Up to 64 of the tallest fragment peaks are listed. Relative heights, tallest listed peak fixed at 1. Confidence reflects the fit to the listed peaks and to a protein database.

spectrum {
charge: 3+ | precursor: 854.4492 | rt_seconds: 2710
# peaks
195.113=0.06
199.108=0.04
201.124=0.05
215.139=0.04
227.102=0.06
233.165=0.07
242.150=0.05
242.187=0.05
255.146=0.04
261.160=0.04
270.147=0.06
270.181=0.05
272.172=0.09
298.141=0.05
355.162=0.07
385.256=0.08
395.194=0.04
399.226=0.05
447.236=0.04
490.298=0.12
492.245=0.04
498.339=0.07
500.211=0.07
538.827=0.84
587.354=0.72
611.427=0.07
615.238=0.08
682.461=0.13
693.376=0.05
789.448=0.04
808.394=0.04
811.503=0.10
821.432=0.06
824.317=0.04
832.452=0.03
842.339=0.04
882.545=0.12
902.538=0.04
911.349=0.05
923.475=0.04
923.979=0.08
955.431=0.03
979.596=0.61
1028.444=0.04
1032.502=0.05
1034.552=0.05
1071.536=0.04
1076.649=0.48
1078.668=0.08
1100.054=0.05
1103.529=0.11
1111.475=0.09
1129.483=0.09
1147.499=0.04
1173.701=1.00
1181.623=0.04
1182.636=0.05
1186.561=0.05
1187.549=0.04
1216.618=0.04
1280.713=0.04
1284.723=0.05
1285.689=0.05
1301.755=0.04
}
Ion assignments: y2 +PR 272.172, y3 +L 385.256, y4 +L 498.339, y5 +L 611.427, y6 +A 682.461, y7 +E 811.503, y8 +A 882.545, y9 +P 979.596, y9 2+ 490.298, y10 +P 1076.649, y10 2+ 538.827, y11 +P 1173.701, y11 2+ 587.354, y12 +Q 1301.755, b2 +LS 201.124, b11 1147.499, y2-NH3 255.146, y12-NH3 1284.723, b3-H2O 270.147, b10-H2O 1028.444, b11-H2O 1129.483, int(PP) 195.113, int(TL) 215.139, int(LQ) 242.150, int(PAE) 298.141, int(PPAE) 395.194, int(PPPAE) 492.245, int(PSWED) 615.238
Match: LSSPSWEDGSTLQPPPAEALLLPR
Confidence: almost certain, 99%
Mods: none | Molecular formula: C115H181N29O37 | Theoretical neutral mass: 2560.3173 Da | Intensity explained: 73% | Cleavages seen: 13 of 23 | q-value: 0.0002 | Order taken from the database: L1-S2, S3-T11, P23-R24
Likely also present: FLVHDSFWALPEQFLGNKVDSYGGFLHYK (4+), giving b2 261.160, y3 447.236, y7 821.432, b8 1032.502, b9 1103.529, y10 1186.561, b10 1216.618

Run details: Taxon: Sus scrofa domesticus. Experimental condition: material: decellularized heart extracellular matrix hydrogel. Protease for the digest: trypsin. Acquisition: HCD on Q Exactive HF.